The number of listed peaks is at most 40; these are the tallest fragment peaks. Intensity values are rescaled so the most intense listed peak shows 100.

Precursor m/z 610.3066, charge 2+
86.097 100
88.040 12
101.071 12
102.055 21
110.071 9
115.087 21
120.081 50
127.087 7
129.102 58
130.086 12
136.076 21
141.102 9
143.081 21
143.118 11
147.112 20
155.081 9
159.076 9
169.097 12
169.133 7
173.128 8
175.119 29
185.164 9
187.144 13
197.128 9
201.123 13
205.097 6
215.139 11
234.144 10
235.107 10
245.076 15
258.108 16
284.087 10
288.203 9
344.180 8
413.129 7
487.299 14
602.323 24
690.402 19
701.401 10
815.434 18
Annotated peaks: 175.119 = y1 +R, 487.299 = y4 +LAQ, 602.323 = y5 +D, 701.401 = y6 +V, 815.434 = y7 +N, 143.081 = b2 +AA, 258.108 = b3 +D, 115.087 = a2, 86.097 = L/I immonium, 88.040 = D immonium, 101.071 = Q immonium, 120.081 = F immonium
Peptide: AADFNVDLAQR (very high)
Formula: C52H82N16O18; Theoretical neutral mass: 1218.5993 Da; Precursor error: -0.5 ppm; Intensity explained: 47%; Bond coverage: 7 of 10; Protein: Dynactin subunit 6 (PANT1444_LOCUS11543, A0A7S0EPL1); Residues: 220-230; Protein's organism: Phaeocystis antarctica

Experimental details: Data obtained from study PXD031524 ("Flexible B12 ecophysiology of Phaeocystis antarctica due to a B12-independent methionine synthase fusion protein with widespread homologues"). In terms of species, the sample is from Phaeocystis antarctica. Protease used: trypsin. The peptides were measured on Q Exactive.